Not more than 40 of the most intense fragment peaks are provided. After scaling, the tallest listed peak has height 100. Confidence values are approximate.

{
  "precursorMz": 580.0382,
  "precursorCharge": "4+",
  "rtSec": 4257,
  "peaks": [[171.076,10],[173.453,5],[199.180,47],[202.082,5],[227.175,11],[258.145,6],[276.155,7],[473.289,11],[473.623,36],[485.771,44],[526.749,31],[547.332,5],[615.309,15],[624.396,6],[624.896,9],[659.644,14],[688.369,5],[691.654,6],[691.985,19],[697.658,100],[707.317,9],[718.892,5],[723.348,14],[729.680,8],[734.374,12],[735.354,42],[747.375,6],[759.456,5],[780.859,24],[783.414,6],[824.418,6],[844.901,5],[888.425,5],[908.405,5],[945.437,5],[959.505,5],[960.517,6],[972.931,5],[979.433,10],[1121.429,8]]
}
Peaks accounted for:
y2: 276.155
y7++: 485.771
y10++: 615.309
y12++: 723.348
y13++: 780.859
y14++: 844.901
y15++: 888.425
y17+++: 659.644
y18+++: 697.658
y19+++: 735.354
b2: 227.175
y2-H2O: 258.145
a2: 199.180
int. NS: 202.082
Interpretation: IINSNSKN[Deamidated]TDGSDYRYLVEK [98%]
Modifications: deamidation on N8; Molecular formula: C99H157N27O37; Precursor error: +0.1 ppm; Protein match: Argininosuccinate lyase (GPL26_29645, A0AA41FMU1); Residues: 513-532; Taxon: Enterocloster citroniae; Precursor neutral mass: 2316.124 Da; Residues the ladder does not order: S4-N5, T9-D10, G11-D13, Y14-V18, E19-K20

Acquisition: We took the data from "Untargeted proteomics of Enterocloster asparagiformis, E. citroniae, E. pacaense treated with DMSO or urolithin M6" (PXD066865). The sample: material: cell lysate; treatment: vehicle (DMSO); time: 4 h. Cleavage enzyme: trypsin. Analysis was carried out on Orbitrap Fusion.